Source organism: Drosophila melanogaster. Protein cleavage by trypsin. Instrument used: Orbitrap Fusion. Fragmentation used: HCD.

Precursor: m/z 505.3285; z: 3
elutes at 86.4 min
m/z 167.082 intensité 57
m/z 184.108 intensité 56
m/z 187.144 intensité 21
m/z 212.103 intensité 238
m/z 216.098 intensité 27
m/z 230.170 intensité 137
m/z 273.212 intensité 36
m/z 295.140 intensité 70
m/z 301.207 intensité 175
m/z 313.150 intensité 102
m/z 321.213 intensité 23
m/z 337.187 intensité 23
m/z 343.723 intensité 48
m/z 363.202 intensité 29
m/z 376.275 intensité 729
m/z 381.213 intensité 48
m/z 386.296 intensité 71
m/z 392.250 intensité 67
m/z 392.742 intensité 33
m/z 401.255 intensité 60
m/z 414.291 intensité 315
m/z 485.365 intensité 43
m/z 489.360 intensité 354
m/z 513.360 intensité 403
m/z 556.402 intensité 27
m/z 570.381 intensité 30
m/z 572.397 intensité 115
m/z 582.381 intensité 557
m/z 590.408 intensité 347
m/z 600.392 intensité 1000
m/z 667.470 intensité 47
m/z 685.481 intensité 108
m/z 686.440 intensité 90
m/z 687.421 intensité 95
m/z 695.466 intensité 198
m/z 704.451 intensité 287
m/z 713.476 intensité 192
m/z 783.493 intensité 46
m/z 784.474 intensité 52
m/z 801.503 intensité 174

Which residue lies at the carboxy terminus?
Lysine, written K.

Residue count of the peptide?
Length: 10 residues.

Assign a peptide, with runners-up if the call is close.
- (tmt)-AIVSIPNTIK(tmt) - 0.99

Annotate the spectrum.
{"internal-PN-CO": 184.108, "internal-PN": 212.103, "internal-NT": 216.098, "tag ion": 230.170, "a1": 273.212, "internal-PNT-H2O": 295.140, "b1": 301.207, "internal-PNT": 313.150, "y4-H2O^2+": 343.723, "y1": 376.275, "a2": 386.296, "y5-H2O^2+": 392.250, "y5-NH3^2+": 392.742, "y5^2+": 401.255, "b2": 414.291, "a3": 485.365, "y2": 489.360, "b3": 513.360, "y3-H2O": 572.397, "b4-H2O": 582.381, "y3": 590.408, "b4": 600.392, "a5": 685.481, "y4-H2O": 686.440, "y4-NH3": 687.421, "b5-H2O": 695.466, "y4": 704.451, "b5": 713.476, "y5-H2O": 783.493, "y5-NH3": 784.474, "y5": 801.503}

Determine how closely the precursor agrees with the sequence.
That is an error of -0.6 ppm, since the calculated m/z is 505.3288.